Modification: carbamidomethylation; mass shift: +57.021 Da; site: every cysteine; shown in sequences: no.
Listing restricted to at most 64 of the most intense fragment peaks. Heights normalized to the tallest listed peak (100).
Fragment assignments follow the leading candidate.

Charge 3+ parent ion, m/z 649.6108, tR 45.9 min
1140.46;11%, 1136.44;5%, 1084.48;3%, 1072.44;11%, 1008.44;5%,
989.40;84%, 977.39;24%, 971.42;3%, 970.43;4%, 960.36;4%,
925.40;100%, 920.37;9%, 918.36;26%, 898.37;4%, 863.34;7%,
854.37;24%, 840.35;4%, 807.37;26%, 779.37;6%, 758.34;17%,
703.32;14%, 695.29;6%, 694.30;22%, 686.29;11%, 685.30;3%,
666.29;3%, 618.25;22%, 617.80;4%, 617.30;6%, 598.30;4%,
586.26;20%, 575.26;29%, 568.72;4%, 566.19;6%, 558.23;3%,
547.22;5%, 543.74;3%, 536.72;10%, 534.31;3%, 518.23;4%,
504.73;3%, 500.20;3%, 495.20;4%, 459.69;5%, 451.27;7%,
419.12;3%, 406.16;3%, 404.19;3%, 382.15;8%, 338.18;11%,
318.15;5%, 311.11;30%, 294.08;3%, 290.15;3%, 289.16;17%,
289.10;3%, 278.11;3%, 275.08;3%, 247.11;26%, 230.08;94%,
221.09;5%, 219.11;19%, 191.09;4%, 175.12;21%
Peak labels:
- y1, 175.12
- int. GGC, 275.08
- int. YGG, 278.11
- y2, 289.16
- y3, 404.19
- int. EEF, 406.16
- int. CEE, 419.12
- y4, 518.23
- b4, 547.22
- y5-17, 558.23
- int. CEEF, 566.19
- y5, 575.26
- a5, 666.29
- y6-18, 685.30
- y6-17, 686.29
- b5, 694.30
- y6, 703.32
- a6, 779.37
- b6, 807.37
- y7, 863.34
- y8, 920.37
- y9-17, 960.36
- b7, 970.43
- y9, 977.39
- b9, 1084.48
- y10, 1140.46
Top candidate: KCEEFIYGGCQGNDNR 0.99
Modifications: only the fixed ones | Molecular formula: C79H119N25O29S2 | Explained intensity: 29% | Observed mass: 1945.811 Da | Residues whose order the peaks leave open: K1-E4

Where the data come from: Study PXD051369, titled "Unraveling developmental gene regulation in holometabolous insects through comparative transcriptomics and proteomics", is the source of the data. The sample was prepared from Bombyx mori. Recorded for this sample: material: whole animal; time: pupa, day 3 post-pupation; stage: pupa. The digesting enzyme was trypsin. These are HCD spectra acquired on Orbitrap Exploris 480.